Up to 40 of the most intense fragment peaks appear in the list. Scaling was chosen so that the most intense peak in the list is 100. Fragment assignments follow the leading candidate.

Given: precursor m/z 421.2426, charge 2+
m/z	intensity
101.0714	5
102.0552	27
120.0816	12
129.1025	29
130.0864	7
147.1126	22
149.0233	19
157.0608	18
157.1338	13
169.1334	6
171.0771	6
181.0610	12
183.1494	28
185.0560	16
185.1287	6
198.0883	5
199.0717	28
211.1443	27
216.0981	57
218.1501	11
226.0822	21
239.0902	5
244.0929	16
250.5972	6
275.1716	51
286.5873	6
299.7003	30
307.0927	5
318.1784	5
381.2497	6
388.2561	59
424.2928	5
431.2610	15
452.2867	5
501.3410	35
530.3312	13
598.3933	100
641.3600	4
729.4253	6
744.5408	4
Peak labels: 147.1126: y1 +K, 218.1501: y2 +A, 275.1716: y3 +G, 388.2561: y4 +I, 501.3410: y5 +I, 598.3933: y6 +P, 299.7003: y6(2+), 244.0929: b2 +NE, 129.1025: y1-H2O, 130.0864: y1-NH3, 226.0822: b2-H2O, 216.0981: a2, 183.1494: internal-PI-CO, 211.1443: internal-PI, 381.2497: internal-PIIG, 452.2867: internal-PIIGA, 102.0552: imm. E
Peptide: NEPIIGAK
Assignment confidence: very high
Not ruled out: none found
PTMs: none
Precursor error: +0.2 ppm
Matched intensity: 71%
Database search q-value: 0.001
Protein: Polysaccharide deacetylase (CD630_15220, Q18C42)
Protein positions: 58-65
Measured neutral mass: 840.471 Da
Order taken from the database: N1-E2

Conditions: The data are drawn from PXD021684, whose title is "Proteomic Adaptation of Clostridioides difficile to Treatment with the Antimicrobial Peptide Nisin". Species sampled: Clostridioides difficile 630. Conditions of this sample: strain: 630Δerm; genotype: wild type; material: cells; medium: brain heart infusion; treatment: none (control, before nisin); time: 0 min; extract: membrane fraction; method: Q Exactive, top10 DDA. Protease used: trypsin. Precursor fragmentation: HCD.